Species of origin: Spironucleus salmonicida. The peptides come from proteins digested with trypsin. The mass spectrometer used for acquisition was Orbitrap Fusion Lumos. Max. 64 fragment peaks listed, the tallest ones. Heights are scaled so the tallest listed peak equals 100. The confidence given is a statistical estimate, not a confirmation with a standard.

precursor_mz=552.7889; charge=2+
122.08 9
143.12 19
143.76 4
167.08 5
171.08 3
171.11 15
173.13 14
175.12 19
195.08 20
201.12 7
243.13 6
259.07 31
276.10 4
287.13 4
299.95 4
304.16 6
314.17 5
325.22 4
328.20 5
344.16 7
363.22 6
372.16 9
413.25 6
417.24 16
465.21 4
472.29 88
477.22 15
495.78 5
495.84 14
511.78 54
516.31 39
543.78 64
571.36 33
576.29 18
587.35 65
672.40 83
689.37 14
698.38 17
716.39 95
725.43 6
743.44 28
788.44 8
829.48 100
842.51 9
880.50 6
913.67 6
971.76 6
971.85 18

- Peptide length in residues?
  The peptide is 9 residues long.

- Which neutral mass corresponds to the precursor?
  The value is 1103.563 Da, the product of (m/z − 1.00728) and 2.

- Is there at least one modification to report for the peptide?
  Affirmative: oxidation on M2.

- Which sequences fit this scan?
  QM(+15.99)IEAVIER
Match confidence: 99%
Close rivals: none

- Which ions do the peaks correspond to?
  y7 at 829.48, y6 at 716.39, y5 at 587.35, prec-H2O 2+ at 543.78, y4 at 516.31, b2-NH3 at 259.07, int(AV-CO) at 143.12, y1 at 175.12, y6-H2O at 698.38, y3 at 417.24, int(AV) at 171.11, b3-NH3 at 372.16, int(IE) at 243.13, y2 at 304.16, int(IEA) at 314.17, b2 at 276.10, y2-NH3 at 287.13

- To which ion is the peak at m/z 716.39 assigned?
  m/z 716.39 is assigned as y6, that is, the last 6 residues (EAVIER), charge 1+.